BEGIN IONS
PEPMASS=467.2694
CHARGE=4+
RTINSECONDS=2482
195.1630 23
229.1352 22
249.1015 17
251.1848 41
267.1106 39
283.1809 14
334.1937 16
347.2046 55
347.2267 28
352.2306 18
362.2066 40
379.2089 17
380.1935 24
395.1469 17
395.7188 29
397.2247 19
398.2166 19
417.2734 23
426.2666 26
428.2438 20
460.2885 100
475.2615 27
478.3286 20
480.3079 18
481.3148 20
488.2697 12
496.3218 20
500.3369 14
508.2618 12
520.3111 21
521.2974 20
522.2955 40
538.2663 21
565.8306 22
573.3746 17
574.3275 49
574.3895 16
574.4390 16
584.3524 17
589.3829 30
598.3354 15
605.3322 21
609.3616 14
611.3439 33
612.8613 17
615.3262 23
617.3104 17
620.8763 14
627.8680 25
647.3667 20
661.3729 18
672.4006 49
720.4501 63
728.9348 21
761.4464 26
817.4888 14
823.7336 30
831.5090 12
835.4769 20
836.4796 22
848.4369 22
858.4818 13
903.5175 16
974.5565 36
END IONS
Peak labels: 347.2046 y3; 460.2885 y4; 573.3746 y5; 720.4501 y6; 835.4769 y7; 283.1809 b2; 661.3729 b5; 395.7188 b6++; 903.5175 b7; 647.3667 b10++; 229.1352 y2-NH3; 836.4796 y7 M+1
Top candidate: PK[Carbamidomethyl]QIHEIKDFLLTAR
How sure: tentative
Competing matches: [Carbamidomethyl]-PKQIHEIKDFLLTAR [speculative]; PKQIH[Carbamidomethyl]EIKDFLLTAR [speculative]
The site of the modification is ambiguous.

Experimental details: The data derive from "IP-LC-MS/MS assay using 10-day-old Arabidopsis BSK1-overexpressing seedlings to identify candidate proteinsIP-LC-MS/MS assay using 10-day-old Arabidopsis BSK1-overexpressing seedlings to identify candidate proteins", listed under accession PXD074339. This sample is of Arabidopsis thaliana origin. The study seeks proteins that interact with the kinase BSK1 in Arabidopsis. Sample details: material: seedlings; time: 10 days; extract: anti-GFP immunoprecipitation. Enzyme: trypsin. The instrument in this experiment was timsTOF Pro; ions were fragmented by CID.